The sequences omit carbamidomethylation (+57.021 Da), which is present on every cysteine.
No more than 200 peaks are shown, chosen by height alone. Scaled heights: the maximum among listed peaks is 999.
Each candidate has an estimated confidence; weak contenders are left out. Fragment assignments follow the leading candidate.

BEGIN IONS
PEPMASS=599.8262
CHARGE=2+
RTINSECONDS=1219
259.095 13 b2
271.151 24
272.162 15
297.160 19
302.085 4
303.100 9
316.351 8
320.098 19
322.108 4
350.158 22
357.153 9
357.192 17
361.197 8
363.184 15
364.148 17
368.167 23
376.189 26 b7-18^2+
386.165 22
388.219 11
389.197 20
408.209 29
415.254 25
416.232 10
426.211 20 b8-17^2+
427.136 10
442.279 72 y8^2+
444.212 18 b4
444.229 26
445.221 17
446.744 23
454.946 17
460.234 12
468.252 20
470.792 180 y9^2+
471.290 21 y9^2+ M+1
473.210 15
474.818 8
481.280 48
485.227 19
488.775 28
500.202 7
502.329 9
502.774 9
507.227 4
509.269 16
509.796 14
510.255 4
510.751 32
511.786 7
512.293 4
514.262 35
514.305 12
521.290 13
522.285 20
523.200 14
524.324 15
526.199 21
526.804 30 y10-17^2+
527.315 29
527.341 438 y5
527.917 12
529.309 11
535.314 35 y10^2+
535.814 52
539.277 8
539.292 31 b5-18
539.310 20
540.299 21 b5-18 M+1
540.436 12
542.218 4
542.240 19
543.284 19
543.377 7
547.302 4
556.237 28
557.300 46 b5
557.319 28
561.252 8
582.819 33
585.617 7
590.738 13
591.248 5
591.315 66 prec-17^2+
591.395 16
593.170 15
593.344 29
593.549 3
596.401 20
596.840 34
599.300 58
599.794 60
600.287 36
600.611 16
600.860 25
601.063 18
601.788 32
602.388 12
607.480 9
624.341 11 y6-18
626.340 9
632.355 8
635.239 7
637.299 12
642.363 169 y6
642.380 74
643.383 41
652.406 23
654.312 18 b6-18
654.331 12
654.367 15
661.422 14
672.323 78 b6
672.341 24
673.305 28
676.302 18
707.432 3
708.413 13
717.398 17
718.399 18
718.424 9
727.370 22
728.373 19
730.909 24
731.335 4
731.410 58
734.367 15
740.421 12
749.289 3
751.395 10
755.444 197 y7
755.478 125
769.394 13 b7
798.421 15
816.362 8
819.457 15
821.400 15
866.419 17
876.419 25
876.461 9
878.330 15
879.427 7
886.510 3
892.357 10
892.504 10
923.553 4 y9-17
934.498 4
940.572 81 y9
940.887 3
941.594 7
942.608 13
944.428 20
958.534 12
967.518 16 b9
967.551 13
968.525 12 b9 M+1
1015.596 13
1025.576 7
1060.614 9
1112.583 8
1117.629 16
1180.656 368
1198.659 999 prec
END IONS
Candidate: EEGKLDPVVGR - 0.99
Modified residues: none
Formula: C51H87N15O18
Calculated monoisotopic mass: 1197.6354 Da
Intensity explained: 48%
Precursor neutral mass: 1197.638 Da
Residues whose order the peaks leave open: G10-R11

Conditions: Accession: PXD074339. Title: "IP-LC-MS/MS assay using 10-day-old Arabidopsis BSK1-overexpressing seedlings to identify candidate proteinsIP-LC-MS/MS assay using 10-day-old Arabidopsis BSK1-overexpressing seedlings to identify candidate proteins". The material is from Arabidopsis thaliana. Sample conditions: material: seedlings; time: 10 days; extract: anti-GFP immunoprecipitation. The protease used was trypsin. Acquisition: CID on timsTOF Pro.